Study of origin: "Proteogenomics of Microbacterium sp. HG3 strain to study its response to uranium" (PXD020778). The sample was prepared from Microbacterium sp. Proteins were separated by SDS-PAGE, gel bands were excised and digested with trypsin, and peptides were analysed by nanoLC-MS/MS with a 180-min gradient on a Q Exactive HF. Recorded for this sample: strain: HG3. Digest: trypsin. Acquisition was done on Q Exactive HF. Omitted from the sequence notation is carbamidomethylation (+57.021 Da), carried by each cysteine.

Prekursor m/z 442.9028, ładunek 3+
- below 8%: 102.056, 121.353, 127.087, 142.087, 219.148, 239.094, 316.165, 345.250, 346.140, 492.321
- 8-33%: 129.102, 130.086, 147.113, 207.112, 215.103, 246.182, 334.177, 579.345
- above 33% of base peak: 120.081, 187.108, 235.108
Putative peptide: DVFSEAVSFVVK [near certain, 99%]
Modified residues: none
Molecular formula: C62H95N13O19
Calculated mass: 1325.6867 Da
Explained intensity: 92%
Order taken from the database: D1-V2, F3-V7
Peak identities: 102.06 imm. E, 120.08 imm. F, 129.10 y1-H2O, 130.09 y1-NH3, 147.11 y1, 187.11 a2, 207.11 int. FS-CO, 215.10 b2, 235.11 int. FS, 246.18 y2, 334.18 a3, 345.25 y3, 492.32 y4, 579.35 y5